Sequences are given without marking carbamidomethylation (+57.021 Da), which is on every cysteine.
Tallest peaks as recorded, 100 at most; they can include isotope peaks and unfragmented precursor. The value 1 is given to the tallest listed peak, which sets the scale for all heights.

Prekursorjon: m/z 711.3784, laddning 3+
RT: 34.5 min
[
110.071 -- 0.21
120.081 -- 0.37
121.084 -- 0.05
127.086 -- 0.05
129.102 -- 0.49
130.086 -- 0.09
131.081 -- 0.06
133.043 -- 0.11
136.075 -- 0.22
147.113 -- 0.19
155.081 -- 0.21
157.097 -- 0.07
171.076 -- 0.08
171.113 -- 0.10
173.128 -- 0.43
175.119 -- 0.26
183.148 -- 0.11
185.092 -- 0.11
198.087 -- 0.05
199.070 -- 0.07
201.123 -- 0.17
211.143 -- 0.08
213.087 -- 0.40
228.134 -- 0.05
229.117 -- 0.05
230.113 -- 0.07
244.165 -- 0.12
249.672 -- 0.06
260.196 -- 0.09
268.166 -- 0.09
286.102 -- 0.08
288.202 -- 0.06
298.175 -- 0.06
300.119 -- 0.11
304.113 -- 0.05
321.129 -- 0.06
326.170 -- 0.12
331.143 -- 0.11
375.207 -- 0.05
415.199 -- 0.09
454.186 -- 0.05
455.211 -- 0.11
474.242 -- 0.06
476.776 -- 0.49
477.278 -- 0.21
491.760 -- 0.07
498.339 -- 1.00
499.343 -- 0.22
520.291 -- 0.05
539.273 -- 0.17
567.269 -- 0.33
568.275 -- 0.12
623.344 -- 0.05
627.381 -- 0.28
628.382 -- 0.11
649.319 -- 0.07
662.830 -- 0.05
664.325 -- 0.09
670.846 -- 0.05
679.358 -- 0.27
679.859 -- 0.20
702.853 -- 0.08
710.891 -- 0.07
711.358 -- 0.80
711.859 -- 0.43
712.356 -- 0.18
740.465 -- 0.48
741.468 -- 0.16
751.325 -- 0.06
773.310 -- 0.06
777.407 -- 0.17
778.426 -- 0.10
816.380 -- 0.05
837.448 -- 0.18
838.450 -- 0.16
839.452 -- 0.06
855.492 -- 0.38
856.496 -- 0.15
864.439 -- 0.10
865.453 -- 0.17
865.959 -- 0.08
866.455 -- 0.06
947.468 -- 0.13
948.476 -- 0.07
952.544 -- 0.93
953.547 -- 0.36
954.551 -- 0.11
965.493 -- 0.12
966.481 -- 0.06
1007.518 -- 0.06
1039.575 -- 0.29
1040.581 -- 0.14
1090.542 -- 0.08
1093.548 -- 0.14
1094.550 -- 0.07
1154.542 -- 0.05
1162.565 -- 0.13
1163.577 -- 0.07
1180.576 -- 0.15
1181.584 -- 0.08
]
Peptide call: LGCVHPISTQSPDLEPILR (near certain)
Modified residues: only the fixed ones | Chemical formula: C93H154N26O29S | Monoisotopic mass: 2131.1096 Da | Share of listed intensity explained: 62% | Bond coverage: 15 of 18 | Source protein: Kininogen-1 (KNG1, P01042) | Position in protein: 143-161 | Protein's organism: Homo sapiens | Observed mass: 2131.113 Da
Peaks accounted for: 175.119 y1, 288.202 y2, 498.339 y4, 249.672 y4^2+, 627.381 y5, 740.465 y6, 855.492 y7, 952.544 y8, 476.776 y8^2+, 1039.575 y9, 520.291 y9^2+, 171.113 b2, 331.143 b3, 567.269 b5, 664.325 b6, 777.407 b7, 864.439 b8, 965.493 b9, 1093.548 b10, 1180.576 b11, 947.468 b9-H2O, 474.242 b9-H2O^2+, 1162.565 b11-H2O, 539.273 a5, 157.097 int(SP-CO), 173.128 int(IS-CO), 183.148 int(PI-CO), 185.092 int(SP), 201.123 int(IS), 211.143 int(PI), 213.087 int(PD), 229.117 int(DL), 230.113 int(TQ), 298.175 int(PIS), 300.119 int(SPD), 326.170 int(PDL), 454.186 int(GCVH), 455.211 int(PDLE), 110.071 imm H, 133.043 imm C(cam), 477.278 y8^2+ iso1, 499.343 y4 iso1, 568.275 b5 iso1, 628.382 y5 iso1, 741.468 y6 iso1, 856.496 y7 iso1, 948.476 b9-H2O iso1, 953.547 y8 iso1, 954.551 y8 iso2, 1040.581 y9 iso1, 1094.550 b10 iso1, 1163.577 b11-H2O iso1, 1181.584 b11 iso1

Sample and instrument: The analysed material came from Homo sapiens. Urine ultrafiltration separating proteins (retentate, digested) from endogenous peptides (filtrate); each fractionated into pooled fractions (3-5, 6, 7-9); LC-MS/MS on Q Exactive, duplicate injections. Experimental condition: material: urine; clinical group: healthy; extract: protein fraction (ultrafiltration retentate, digested); fraction: fraction 6; method: LC-MS/MS, Q Exactive. The fragments were produced by HCD.